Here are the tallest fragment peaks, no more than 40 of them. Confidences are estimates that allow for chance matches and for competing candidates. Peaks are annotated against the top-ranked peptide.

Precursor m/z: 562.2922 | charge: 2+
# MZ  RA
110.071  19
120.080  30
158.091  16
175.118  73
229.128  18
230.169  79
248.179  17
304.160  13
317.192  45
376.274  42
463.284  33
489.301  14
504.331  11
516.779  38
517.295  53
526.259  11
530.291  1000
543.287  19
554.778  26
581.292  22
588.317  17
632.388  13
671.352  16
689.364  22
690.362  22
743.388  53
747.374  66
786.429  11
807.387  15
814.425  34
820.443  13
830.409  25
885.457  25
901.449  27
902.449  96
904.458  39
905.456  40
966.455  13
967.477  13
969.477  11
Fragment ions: 120.080 = Imm-F, 158.091 = y1-NH3, 175.118 = y1, 229.128 = y2-NH3, 230.169 = intact tag, 317.192 = y3, 517.295 = b3-CH4SO, 526.259 = y5-NH3, 530.291 = precursor-CH4SO++, 543.287 = y5, 581.292 = b3, 743.388 = b5-CH4SO, 747.374 = y7, 807.387 = b5, 814.425 = b6-CH4SO, 885.457 = b7-CH4SO
Best hit: (tmt)-M(ox)GFPEAAR (99%)
Modifications: a TMT 6/10/11-plex tag on the N-terminus and oxidation on M1 | Elemental formula: C46[13C]4H79N12[15N]O14S | Precursor mass error: +0.3 ppm | Intensity explained: 72% | Cleavages seen: 4 of 7 | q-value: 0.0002 | Measured neutral mass: 1122.570 Da

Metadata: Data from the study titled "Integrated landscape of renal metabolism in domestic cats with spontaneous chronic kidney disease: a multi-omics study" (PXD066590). The sample was obtained from Felis catus. Sample details: material: kidney cortex. Digestion was done with trypsin. Instrument: Orbitrap Fusion Lumos.